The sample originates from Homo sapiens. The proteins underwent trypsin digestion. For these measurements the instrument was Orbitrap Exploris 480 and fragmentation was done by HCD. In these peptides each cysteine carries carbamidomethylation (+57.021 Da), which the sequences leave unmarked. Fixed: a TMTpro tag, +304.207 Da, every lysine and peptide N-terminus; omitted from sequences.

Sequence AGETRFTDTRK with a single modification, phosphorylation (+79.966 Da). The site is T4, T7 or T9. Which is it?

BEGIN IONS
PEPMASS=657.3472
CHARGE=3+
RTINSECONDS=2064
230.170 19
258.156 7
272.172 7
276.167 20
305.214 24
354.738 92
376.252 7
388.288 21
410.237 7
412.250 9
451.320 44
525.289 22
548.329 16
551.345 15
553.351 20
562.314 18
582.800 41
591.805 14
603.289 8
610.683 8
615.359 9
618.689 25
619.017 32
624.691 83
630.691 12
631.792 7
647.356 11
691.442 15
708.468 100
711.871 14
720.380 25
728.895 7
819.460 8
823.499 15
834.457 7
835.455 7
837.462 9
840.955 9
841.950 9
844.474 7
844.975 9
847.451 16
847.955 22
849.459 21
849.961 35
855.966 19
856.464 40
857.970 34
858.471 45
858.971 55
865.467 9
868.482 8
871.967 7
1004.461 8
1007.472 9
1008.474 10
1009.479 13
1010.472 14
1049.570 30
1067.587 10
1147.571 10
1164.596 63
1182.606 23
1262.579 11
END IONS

It is T7, and not T9, that fits y3 2+ at 354.738, y3 at 708.468 and y4 at 823.499. A fit to b5 2+ at 410.237 and b5 at 819.460 is obtained with T7 and not with T4. Assigned site T7: AGETRFT[Phospho]DTRK.

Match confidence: 0.98
Ions assigned: 258.156 -> internal TR, 305.214 -> cleaved tag, 354.738 -> y3 2+, 376.252 -> b1, 410.237 -> b5 2+, 412.250 -> y4 2+, 451.320 -> y1, 525.289 -> b7-H3PO4 2+, 562.314 -> b3, 582.800 -> b8-H3PO4 2+, 624.691 -> prec-H3PO4 3+, 631.792 -> b8 2+, 691.442 -> y3-NH3, 708.468 -> y3, 819.460 -> b5, 823.499 -> y4, 1049.570 -> b7-H3PO4, 1164.596 -> b8-H3PO4, 1262.579 -> b8